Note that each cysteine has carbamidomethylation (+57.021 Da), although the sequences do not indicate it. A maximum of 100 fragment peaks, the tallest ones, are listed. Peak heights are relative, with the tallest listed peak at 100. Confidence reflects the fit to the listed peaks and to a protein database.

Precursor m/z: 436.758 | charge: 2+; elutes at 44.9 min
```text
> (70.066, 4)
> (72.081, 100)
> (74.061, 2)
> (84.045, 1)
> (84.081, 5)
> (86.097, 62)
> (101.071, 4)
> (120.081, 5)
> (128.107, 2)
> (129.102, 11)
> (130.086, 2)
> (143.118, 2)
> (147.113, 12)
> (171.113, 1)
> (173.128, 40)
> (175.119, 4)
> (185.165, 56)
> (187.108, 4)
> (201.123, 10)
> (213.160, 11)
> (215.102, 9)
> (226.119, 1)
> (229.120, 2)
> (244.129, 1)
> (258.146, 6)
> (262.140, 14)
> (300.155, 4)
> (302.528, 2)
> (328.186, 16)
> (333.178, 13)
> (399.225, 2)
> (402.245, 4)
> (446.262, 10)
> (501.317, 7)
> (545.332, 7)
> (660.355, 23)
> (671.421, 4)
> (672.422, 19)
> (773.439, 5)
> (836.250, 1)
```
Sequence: VLDVLADK [99%]
Mods: none
Molecular formula: C39H69N9O13
Theoretical neutral mass: 871.5015 Da
Intensity explained: 75%
Bond coverage: 7 of 7
Measured neutral mass: 871.501 Da
Stretches of unproven order: none
Fragment assignments:
- y1 +K, 147.113
- y2 +D, 262.140
- y3 +A, 333.178
- y4 +L, 446.262
- y5 +V, 545.332
- y6 +D, 660.355
- y7 +L, 773.439
- b2 +VL, 213.160
- b3 +D, 328.186
- y1-H2O, 129.102
- y1-NH3, 130.086
- y2-H2O, 244.129
- a2, 185.165
- int DV-CO, 187.108
- int DV, 215.102
- int LD, 229.120
- int LAD, 300.155
- int DVLA, 399.225
- imm(V), 72.081
- imm(K-NH3), 84.081
- imm(L/I), 86.097
Probable co-eluting peptide: TVGIVGLGR, charge 2, m/z 436.27; its peaks: y1 175.119, b2 201.123, b3 258.146, y4 402.245, y5 501.317, y7 671.421

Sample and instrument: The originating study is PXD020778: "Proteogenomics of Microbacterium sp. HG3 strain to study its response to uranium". Species sampled: Microbacterium sp. The sample: strain: HG3. The proteins were cleaved with trypsin. Spectra from Q Exactive HF.